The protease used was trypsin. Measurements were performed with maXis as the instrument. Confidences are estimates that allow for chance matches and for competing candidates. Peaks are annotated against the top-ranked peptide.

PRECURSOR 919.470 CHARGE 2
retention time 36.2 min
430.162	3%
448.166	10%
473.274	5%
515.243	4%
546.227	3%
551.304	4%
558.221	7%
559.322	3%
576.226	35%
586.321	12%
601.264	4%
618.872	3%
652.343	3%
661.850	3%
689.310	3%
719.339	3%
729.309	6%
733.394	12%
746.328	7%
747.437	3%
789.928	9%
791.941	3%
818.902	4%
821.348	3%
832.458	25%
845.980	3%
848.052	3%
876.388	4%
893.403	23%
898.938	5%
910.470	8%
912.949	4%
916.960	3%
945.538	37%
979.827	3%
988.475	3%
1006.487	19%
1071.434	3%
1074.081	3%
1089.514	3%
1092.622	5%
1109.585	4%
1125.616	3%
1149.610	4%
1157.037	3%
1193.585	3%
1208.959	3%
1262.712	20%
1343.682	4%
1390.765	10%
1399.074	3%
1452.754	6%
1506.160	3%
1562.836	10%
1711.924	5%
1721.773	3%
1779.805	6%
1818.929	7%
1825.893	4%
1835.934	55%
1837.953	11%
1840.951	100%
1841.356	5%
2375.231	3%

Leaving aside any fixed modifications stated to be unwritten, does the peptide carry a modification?
No modification to report.

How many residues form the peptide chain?
17 residues in total.

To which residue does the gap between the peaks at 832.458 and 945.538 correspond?
The difference is 113.080, which corresponds to leucine or isoleucine (L/I), residue mass 113.084.

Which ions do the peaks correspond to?
y4-H2O (430.16), y4 (448.17), b9++ (473.27), y5-H2O (558.22), y5 (576.23), b6 (586.32), y6 (689.31), y7-NH3 (729.31), b7 (733.39), y7 (746.33), b8 (832.46), y8-NH3 (876.39), y8 (893.40), parent-H2O++ (910.47), b9 (945.54), y9-H2O (988.48), y9 (1006.49), b10 (1092.62), b11 (1149.61), b12 (1262.71), b13 (1390.77), b15 (1562.84)

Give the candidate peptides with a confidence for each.
#1 KVEGTAFVIFGIQDGEQ, very strong